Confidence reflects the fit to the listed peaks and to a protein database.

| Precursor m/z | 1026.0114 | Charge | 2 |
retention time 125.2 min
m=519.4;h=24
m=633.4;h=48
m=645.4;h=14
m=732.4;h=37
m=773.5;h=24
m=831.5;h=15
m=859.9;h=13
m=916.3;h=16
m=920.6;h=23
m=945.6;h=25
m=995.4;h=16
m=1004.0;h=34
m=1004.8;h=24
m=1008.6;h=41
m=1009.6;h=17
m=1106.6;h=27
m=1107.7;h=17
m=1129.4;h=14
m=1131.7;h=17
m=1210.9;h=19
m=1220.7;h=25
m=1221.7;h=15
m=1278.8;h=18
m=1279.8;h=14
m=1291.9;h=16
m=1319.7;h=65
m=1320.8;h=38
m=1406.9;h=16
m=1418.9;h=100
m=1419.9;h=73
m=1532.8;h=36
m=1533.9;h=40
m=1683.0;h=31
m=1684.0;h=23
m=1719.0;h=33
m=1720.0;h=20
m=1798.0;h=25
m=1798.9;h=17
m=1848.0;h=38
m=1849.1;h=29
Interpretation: RPDYIGAFWNVVNWEK(+57.02)
Reliability: 55%
Could also be: RPDYIGAFWNVVNWE(+57.02)K 20%
These differ only in where the modification sits.
Neutral mass: 2050.008 Da
Assignments, assuming the first: 519.4 is y3 | 633.4 is y4 | 645.4 is b5 | 732.4 is y5 | 773.5 is b7 | 831.5 is y6 | 859.9 is b14 2+ | 920.6 is b8 | 945.6 is y7 | 1106.6 is b9 | 1107.7 is b9 M+1 | 1131.7 is y8 | 1220.7 is b10 | 1221.7 is b10 M+1 | 1278.8 is y9 | 1279.8 is y9 M+1 | 1319.7 is b11 | 1320.8 is b11 M+1 | 1406.9 is y11 | 1418.9 is b12 | 1419.9 is b12 M+1 | 1532.8 is b13 | 1533.9 is b13 M+1 | 1683.0 is y13 | 1684.0 is y13 M+1 | 1719.0 is b14 | 1720.0 is b14 M+1 | 1798.0 is y14 | 1798.9 is y14 M+1 | 1848.0 is b15 | 1849.1 is b15 M+1

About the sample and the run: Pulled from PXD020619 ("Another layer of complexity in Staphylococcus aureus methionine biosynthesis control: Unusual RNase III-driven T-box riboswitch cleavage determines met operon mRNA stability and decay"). In terms of species, the sample is from Staphylococcus aureus subsp. aureus str. Newman. The sample: strain: Newman; material: cells; medium: chemically defined medium without methionine; treatment: methionine addition after methionine deprivation; dose: 10 mM methionine; time: 240 min after methionine addition; method: Orbitrap Elite, label-free. Digest: trypsin. Fragmentation | CID. MS2 resolution: low (0.5 m/z tolerance).